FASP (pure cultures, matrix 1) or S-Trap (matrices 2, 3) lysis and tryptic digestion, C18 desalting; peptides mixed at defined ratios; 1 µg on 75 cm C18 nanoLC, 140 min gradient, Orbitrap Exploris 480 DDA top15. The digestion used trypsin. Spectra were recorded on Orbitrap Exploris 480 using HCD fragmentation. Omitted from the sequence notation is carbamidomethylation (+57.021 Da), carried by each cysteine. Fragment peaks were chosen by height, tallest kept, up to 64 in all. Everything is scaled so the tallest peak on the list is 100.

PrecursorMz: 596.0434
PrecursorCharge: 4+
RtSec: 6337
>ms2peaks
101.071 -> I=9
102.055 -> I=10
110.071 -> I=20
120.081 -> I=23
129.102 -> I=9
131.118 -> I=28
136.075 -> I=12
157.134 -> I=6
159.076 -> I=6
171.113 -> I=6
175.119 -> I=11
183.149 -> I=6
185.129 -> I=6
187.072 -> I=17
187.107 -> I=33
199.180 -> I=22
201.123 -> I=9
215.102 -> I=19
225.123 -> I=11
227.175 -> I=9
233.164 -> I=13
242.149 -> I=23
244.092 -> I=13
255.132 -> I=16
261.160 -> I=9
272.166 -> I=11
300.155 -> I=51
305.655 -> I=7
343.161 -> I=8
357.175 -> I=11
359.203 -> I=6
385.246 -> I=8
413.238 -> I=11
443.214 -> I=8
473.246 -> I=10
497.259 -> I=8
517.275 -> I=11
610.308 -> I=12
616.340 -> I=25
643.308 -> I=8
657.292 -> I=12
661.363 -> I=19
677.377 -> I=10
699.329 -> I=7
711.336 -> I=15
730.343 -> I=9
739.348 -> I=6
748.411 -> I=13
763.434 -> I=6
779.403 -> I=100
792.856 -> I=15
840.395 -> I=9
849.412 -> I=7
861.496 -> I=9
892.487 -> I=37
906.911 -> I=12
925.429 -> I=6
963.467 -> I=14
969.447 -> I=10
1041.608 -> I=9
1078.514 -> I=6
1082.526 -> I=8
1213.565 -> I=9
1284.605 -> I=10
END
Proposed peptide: IQDVLDIYHAMIETEHNSPR
How sure: high
Could also be: none
PTMs: none
Calculated monoisotopic mass: 2380.1481 Da
Precursor mass error: -1.5 ppm
Backbone bonds with an ion: 18 of 19
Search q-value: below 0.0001
Measured neutral mass: 2380.144 Da
Identified fragments: 101.071 imm. Q, 102.055 imm. E, 110.071 imm. H, 136.075 imm. Y, 175.119 y1, 225.123 b2-NH3, 242.149 b2, 272.166 y2, 305.655 y5 2+, 343.161 QDV internal, 357.175 b3, 359.203 y3, 443.214 DVLD internal, 473.246 y4, 610.308 y5, 711.336 y12 2+, 739.348 y6, 792.856 y13 2+, 840.395 y7, 849.412 y14 2+, 906.911 y15 2+, 963.467 y16 2+, 969.447 y8, 1082.526 y9, 1213.565 y10, 1284.605 y11